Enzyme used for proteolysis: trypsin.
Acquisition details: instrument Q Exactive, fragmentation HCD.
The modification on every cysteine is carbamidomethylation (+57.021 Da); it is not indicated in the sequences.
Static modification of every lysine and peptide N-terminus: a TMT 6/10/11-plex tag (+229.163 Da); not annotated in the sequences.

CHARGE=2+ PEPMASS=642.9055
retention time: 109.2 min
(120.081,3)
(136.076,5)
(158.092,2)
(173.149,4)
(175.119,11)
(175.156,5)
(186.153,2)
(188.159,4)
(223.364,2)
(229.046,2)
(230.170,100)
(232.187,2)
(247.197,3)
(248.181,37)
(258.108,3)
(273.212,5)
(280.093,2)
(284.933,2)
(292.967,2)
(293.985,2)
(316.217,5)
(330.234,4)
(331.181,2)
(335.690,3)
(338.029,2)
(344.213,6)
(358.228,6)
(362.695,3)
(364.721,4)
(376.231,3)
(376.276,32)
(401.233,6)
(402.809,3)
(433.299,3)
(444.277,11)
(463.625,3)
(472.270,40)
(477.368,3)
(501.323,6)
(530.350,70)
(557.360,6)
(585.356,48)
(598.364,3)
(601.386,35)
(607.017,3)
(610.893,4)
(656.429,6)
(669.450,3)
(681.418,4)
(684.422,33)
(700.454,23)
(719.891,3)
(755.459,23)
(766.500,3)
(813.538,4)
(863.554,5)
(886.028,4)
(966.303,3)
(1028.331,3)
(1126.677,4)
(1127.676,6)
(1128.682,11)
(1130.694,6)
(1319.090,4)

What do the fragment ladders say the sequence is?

The precursor ion at m/z 642.9055 carries charge 2+, so its neutral mass is 1283.796 Da.

Reading from the C-terminal end, the y series starts at water plus a proton (19.018):
y1 376.276: +357.258 = K(+229.16)
y2 433.299: +57.023 = G
y3 530.350: +97.051 = P
y4 601.386: +71.036 = A
y5 700.454: +99.068 = V
y6 813.538: +113.084 = L/I
Interval from the last y ion to the full peptide (MH+): 471.27 = tentatively N + Q, after taking off the terminal +229.16, order unknown

b ladder (N-terminus first), start = proton (1.007):
b1 344.213: +343.206 = N with the terminal +229.16
b2 401.233: +57.020 = G
b3 472.270: +71.037 = A
b4 585.356: +113.086 = L/I
b5 684.422: +99.066 = V
b6 755.459: +71.037 = A
From the end of the b ladder to the whole peptide (MH+, less water): 511.33 = a stretch that the mass alone does not identify

Match = NGAIVAPGK, mass (calc.) = 1283.797 Da. Telling L from I takes more than these masses.

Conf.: very high
Annotated peaks: 376.28 y1+; 433.30 y2+; 530.35 y3+; 601.39 y4+; 700.45 y5+; 813.54 y6+; 344.21 b1+; 401.23 b2+; 472.27 b3+; 585.36 b4+; 684.42 b5+; 755.46 b6+; 316.22 a1+; 444.28 a3+; 557.36 a4+; 656.43 a5+; 230.17 whole tag